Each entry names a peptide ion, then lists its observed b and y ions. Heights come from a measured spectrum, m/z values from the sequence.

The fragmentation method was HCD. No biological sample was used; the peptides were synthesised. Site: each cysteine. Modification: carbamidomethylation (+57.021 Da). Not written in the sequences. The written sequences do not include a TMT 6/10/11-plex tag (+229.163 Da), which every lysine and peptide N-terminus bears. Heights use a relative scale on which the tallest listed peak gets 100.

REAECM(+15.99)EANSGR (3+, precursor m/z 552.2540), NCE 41
175.12	51	y1
193.64	11	b1²⁺
232.14	20	y2
258.16	23	b2²⁺
293.68	17	b3²⁺
319.17	37	y3
358.20	57	b4²⁺
433.22	40	y4
438.22	43	b5²⁺
504.25	100	y5
576.25	11	b7²⁺
611.77	11	b8²⁺
633.30	69	y6
715.39	17	b4
875.42	11	b5

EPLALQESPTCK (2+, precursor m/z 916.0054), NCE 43
359.21	100	b1
376.28	29	y1
456.27	30	b2
536.31	22	y2
569.35	30	b3
637.35	7	y3
640.39	32	b4
734.41	32	y4
753.47	10	b5
821.44	15	y5
881.53	5	b6
950.48	5	y6
1010.57	3	b7
1078.54	2	y7
1191.62	2	y8
1262.66	1	y9

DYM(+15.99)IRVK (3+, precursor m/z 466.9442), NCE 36
238.18	1	y2²⁺
316.23	3	y3²⁺
345.20	30	b1
372.77	7	y4²⁺
376.28	37	y1
446.29	100	y5²⁺
462.74	3	b5²⁺
475.34	34	y2
508.26	23	b2
527.82	5	y6²⁺
655.30	8	b3

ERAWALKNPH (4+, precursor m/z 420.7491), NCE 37
156.08	97	y1
253.13	18	y2
258.16	14	b2²⁺
293.68	4	b3²⁺
359.21	6	b1
386.72	7	b4²⁺
422.24	32	b5²⁺
438.61	53	b7³⁺
454.78	2	y6²⁺
476.62	100	b8³⁺
478.78	12	b6²⁺
508.97	4	b9³⁺
515.31	7	b2
586.35	4	b3
657.41	12	b7²⁺
772.43	3	b4
843.47	8	b5
956.55	8	b6

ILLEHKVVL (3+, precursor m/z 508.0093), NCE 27
231.17	9	y2
412.78	36	y5²⁺
418.27	100	b5²⁺
456.34	18	b2
569.42	27	b3
596.89	64	b6²⁺
646.43	27	b7²⁺
687.50	36	y4
698.46	64	b4

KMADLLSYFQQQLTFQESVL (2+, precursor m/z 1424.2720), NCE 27
575.30	15	y5
587.43	14	b1
718.47	6	b2
722.37	9	y6
789.51	8	b3
823.42	9	y7
828.47	13	b10²⁺
892.49	25	b11²⁺
904.53	42	b4
936.50	7	y8
956.52	80	b12²⁺
1013.07	94	b13²⁺
1017.62	16	b5
1063.59	82	b14²⁺
1064.56	8	y9
1130.70	39	b6
1137.12	32	b15²⁺
1192.62	13	y10
1201.15	64	b16²⁺
1217.73	24	b7
1265.67	100	b17²⁺
1309.19	51	b18²⁺
1320.68	4	y11
1358.72	40	b19²⁺
1380.80	21	b8
1527.86	22	b9
1655.92	11	b10

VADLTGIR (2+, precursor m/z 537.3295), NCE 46
175.12	59	y1
288.20	4	y2
329.24	21	b1
345.22	6	y3
400.28	15	b2
446.27	7	y4
515.30	100	b3
559.36	51	y5
628.39	19	b4
674.38	4	y6
729.43	9	b5
745.42	9	y7
786.46	16	b6

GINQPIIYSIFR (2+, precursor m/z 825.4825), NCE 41
175.12	52	y1
287.19	69	b1
322.19	15	y2
400.28	32	b2
435.27	11	y3
514.32	52	b3
522.30	12	y4
642.38	100	b4
685.37	12	y5
739.43	9	b5
798.45	9	y6
852.51	34	b6
911.53	4	y7
965.60	14	b7
1008.59	33	y8
1128.66	4	b8
1136.65	7	y9
1215.69	4	b9
1250.69	11	y10
1363.77	3	y11